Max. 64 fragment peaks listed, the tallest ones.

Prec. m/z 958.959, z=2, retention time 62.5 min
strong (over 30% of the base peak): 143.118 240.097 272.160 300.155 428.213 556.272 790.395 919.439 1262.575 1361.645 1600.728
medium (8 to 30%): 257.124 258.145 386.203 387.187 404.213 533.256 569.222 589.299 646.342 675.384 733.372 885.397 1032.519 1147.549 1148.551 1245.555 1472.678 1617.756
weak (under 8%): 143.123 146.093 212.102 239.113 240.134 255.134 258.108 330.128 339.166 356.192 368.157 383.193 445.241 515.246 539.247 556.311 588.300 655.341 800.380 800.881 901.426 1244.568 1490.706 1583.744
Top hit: [+57.0215]-LEQQVDDLEGSLEQEK
Chance of being right: 65%
Next best: LE[+57.0215]QQVDDLEGSLEQEK (prob. 10%)
Same sequence; the site is what is uncertain.
Observed mass: 1915.903 Da
Fragment assignments, assuming the first: y(3) +QEK (404.213) | y(4) +E (533.256) | y(5) +L (646.342) | y(6) +S (733.372) | y(7) +G (790.395) | y(8) +E (919.439) | y(9) +L (1032.519) | y(10) +D (1147.549) | y(11) +D (1262.575) | y(12) +V (1361.645) | y(14) +QQ (1617.756) | b(2) +[+57.0215]-LE (300.155) | b(3) +Q (428.213) | b(4) +Q (556.272) | b(5) +V (655.341) | b(7) +DD (885.397) | y(2)-18 (258.145) | y(3)-18 (386.203) | y(3)-17 (387.187) | y(4)-18 (515.246) | y(8)-18 (901.426) | y(11)-18 (1244.568) | y(11)-17 (1245.555) | y(13)-17 (1472.678) | y(14)-17 (1600.728) | y(14)-18^2 (800.380) | b(4)-17 (539.247) | a(1) (143.118) | a(2) (272.160) | int EQ-18 (240.097) | int QQ (257.124) | int EQ (258.108) | int VDD (330.128) | int QQV (356.192) | y(14)-18^2 isotope (800.881) | y(10) isotope (1148.551)

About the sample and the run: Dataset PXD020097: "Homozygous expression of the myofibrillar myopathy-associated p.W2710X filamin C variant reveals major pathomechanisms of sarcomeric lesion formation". The biological material was derived from Mus musculus. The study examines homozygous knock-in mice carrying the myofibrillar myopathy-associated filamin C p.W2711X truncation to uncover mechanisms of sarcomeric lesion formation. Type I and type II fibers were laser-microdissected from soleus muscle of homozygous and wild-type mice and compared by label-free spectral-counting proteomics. Conditions of this sample: material: soleus muscle fiber sarcoplasm, laser-microdissected; extract: tryptic digest. The digest was prepared with trypsin. The peptides were measured on Q Exactive.